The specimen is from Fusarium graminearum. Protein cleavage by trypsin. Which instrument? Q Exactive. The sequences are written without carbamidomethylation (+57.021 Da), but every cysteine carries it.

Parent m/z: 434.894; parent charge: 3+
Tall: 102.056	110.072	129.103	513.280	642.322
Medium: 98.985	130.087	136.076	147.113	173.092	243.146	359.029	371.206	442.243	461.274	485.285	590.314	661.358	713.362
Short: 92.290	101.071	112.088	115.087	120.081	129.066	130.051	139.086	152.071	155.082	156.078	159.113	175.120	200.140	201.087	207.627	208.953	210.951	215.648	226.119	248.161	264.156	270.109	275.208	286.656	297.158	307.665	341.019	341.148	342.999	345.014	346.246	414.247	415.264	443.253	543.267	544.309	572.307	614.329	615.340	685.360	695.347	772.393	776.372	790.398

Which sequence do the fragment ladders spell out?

Precursor m/z 434.894, charge 3+, neutral mass 1301.660 Da.

y fragments, read from the C-terminus, starting with one water and one proton (19.018):
y1 147.113: +128.095 = K
y2 275.208: +128.095 = K
y3 346.246: +71.038 = A
y4 461.274: +115.028 = maybe D
y5 590.314: +129.040 = E
y6 661.358: +71.044 = A
y7 790.398: +129.040 = E
Final y -> MH+: 512.27 = an unassigned stretch

b ladder, read from the N-terminal end, beginning with a proton (1.007):
b ion 371.206: +370.199 = an unassigned stretch
b ion 442.243: +71.037 = A
b ion 513.280: +71.037 = A
b ion 642.322: +129.042 = E
b ion 713.362: +71.040 = A

Together the steps give [370.199 Da]AAEAE[115.028 Da]AKK, with each open stretch written as its mass.

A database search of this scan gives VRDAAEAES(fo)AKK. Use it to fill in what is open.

- VRD: calculated 370.196, observed 370.199
- S(fo): calculated 115.027, observed 115.028
Total: 1301.658 Da calculated, 1301.660 Da from the precursor.

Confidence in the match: strong, 90%
Identified fragments: y1-18 at 129.10, b5 at 513.28, Imm-E at 102.06, b6 at 642.32, b4 at 442.24, a5 at 485.29, y1 at 147.11, y1-17 at 130.09, y6 at 661.36, y5 at 590.31, y4 at 461.27, b7 at 713.36, b3 at 371.21, a6 at 614.33, y5-18^2 at 286.66, y7-18 at 772.39, y2 at 275.21, y7 at 790.40, a4 at 414.25, y5-18 at 572.31, y3 at 346.25, Imm-R-17 at 112.09, b7-18 at 695.35